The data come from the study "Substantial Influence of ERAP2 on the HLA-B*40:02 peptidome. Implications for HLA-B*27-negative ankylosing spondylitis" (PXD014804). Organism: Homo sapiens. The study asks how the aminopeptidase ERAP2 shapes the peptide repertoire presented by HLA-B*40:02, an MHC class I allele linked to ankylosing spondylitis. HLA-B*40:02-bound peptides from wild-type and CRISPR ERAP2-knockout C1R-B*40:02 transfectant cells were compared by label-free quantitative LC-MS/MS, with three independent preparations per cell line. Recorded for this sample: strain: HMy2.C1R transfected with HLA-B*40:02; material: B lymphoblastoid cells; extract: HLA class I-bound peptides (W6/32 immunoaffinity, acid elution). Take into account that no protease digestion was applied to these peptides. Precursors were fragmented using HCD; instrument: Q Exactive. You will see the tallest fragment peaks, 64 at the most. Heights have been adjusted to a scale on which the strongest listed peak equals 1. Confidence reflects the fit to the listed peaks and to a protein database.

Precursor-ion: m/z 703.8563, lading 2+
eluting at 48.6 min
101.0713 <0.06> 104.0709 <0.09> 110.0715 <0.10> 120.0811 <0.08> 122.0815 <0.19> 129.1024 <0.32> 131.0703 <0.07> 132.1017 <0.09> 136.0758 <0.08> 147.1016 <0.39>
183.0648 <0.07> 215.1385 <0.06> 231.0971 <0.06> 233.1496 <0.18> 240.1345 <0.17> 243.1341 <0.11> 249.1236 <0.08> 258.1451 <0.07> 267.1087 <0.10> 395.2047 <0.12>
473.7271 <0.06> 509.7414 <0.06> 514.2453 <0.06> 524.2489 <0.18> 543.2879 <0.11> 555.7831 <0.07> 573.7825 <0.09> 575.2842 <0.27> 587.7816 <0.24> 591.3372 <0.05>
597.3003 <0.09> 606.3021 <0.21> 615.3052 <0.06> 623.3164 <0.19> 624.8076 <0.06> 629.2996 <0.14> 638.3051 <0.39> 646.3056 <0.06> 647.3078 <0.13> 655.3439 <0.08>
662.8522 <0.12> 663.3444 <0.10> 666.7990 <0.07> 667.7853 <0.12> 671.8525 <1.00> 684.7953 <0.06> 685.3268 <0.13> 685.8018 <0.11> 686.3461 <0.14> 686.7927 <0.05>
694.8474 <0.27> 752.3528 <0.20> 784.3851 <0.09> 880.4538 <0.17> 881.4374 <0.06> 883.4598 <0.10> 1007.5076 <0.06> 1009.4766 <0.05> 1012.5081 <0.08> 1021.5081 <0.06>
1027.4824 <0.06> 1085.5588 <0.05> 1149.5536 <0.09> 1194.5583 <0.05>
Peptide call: KEHEVEKM[+15.9949]FTL
P(correct): 99%
Chemical formula: C62H99N15O20S
Theoretical neutral mass: 1405.6912 Da
Matched intensity: 58%
Cleavages seen: 9 of 10
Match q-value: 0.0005
Species: Homo sapiens
Precursor neutral mass: 1405.698 Da
Residues the ladder does not order: K1-E2
Matched peaks: {"immonium H": 110.0715, "immonium F": 120.0811, "y(1)": 132.1017, "y(2)-H2O": 215.1385, "y(2)": 233.1496, "b(2)-H2O": 240.1345, "FT internal": 249.1236, "b(2)": 258.1451, "EH internal": 267.1087, "b(3)": 395.2047, "b(8)++": 514.2453, "b(4)": 524.2489, "y(9)-CH4SO++": 543.2879, "y(9)++": 575.2842, "b(9)++": 587.7816, "b(5)": 623.3164, "b(10)-H2O++": 629.2996, "b(10)++": 638.3051, "y(5)": 655.3439, "p-CH4SO++": 671.8525, "p-H2O++": 694.8474, "b(6)": 752.3528, "y(6)": 784.3851, "b(7)": 880.4538, "y(7)": 883.4598, "b(8)-H2O": 1009.4766, "y(8)": 1012.5081, "b(8)": 1027.4824, "y(9)-CH4SO": 1085.5588, "y(9)": 1149.5536}